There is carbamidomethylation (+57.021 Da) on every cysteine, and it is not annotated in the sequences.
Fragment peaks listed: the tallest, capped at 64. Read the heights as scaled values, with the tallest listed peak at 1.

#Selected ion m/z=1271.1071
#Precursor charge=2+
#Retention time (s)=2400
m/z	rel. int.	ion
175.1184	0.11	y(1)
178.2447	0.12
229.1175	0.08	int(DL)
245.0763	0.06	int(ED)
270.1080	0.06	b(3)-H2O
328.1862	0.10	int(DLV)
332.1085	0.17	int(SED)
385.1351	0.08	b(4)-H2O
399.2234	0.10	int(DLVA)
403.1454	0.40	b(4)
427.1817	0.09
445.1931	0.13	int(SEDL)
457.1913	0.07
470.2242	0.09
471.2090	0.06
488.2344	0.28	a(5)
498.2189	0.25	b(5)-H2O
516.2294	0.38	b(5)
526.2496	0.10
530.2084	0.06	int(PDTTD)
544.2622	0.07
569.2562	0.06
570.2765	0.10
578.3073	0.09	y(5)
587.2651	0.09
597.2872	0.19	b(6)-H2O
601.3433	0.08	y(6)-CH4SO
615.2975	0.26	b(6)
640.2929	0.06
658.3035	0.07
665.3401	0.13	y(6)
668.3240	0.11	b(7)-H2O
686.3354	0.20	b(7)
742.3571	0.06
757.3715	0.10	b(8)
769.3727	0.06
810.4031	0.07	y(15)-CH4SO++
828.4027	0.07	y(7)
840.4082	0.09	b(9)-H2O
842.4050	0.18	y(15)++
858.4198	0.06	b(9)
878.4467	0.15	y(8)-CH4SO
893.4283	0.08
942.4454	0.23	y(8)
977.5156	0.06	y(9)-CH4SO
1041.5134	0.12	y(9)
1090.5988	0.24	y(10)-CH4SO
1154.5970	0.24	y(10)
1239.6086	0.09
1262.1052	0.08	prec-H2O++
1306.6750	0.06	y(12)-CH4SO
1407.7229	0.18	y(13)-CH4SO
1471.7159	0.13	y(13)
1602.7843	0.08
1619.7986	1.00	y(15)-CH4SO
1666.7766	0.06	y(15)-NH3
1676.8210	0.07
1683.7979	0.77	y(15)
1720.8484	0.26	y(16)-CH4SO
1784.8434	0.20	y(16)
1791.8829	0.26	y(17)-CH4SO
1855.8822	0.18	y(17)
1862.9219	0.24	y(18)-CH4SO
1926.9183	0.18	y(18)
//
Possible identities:
* ASEDLVAATPDTTDLVNYSGAM(+15.99)KR [almost certain]
Theoretical neutral mass: 2540.2064 Da; Error: -2.7 ppm; Share of listed intensity explained: 86%; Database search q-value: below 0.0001; Residues the ladder does not order: A1-D4, P10-D11, T12-D14, G20-K23

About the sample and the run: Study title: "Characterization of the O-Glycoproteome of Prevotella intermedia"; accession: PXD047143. The biological source of the sample is Prevotella intermedia ATCC 25611 = DSM 20706. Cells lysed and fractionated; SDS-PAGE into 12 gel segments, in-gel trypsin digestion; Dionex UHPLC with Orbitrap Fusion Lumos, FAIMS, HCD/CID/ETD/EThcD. Recorded for this sample: strain: ATCC 25611. Protease for the digest: trypsin. The spectra were recorded on Orbitrap Fusion Lumos.